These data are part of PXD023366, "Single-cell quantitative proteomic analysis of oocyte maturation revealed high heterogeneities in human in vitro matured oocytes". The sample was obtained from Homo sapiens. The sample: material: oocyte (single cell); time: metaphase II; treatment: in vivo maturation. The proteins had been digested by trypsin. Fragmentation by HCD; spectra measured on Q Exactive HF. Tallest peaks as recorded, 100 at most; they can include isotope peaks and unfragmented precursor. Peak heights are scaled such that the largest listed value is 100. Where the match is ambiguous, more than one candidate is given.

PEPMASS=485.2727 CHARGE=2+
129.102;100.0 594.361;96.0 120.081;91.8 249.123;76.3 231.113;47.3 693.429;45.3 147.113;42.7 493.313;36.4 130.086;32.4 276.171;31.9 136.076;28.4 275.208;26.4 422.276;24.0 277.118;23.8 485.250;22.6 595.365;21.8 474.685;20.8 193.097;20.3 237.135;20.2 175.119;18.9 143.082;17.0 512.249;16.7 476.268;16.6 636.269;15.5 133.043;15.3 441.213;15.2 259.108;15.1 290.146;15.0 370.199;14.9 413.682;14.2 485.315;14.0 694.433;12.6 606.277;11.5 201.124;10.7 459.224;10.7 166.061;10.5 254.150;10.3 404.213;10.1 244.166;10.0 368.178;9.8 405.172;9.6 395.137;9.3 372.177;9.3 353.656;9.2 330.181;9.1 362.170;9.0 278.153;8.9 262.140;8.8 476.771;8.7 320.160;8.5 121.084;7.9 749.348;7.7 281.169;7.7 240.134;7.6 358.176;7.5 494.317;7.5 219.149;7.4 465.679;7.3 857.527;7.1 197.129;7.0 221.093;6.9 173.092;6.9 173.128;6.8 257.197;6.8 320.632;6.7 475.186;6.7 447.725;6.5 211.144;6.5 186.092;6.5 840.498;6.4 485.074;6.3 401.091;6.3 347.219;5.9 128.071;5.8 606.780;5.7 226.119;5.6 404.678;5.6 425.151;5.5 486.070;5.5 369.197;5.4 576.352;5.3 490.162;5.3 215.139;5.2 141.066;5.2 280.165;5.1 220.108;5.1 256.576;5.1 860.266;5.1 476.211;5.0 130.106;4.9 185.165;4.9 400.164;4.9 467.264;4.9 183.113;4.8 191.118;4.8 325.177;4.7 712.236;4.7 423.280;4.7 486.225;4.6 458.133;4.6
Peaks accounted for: 147.113 (y1) | 275.208 (y2) | 422.276 (y3) | 493.313 (y4) | 594.361 (y5) | 693.429 (y6) | 347.219 (y6^2+) | 840.498 (y7) | 277.118 (b2) | 129.102 (y1-H2O) | 130.086 (y1-NH3) | 257.197 (y2-H2O) | 576.352 (y5-H2O) | 259.108 (b2-H2O) | 358.176 (b3-H2O) | 459.224 (b4-H2O) | 249.123 (a2) | 476.268 (parent-H2O^2+) | 173.092 (int(TA)) | 173.128 (int(VT-CO)) | 183.113 (int(VT-H2O)) | 201.124 (int(VT)) | 276.171 (int(FK)) | 320.160 (int(TAF)) | 120.081 (imm(F)) | 121.084 (imm(F) isotope) | 130.106 (y1-H2O isotope) | 423.280 (y3 isotope) | 476.771 (parent-H2O^2+ isotope) | 494.317 (y4 isotope) | 595.365 (y5 isotope) | 694.433 (y6 isotope)
Peptide: EFVTAFKK
Confidence: almost certain, 99%
Modifications: none
Calculated mass: 968.5331 Da
Protein match: Protein disulfide-isomerase A4 (PDIA4, P13667)
Residues: 500-507
Taxon: Homo sapiens
Observed mass: 968.531 Da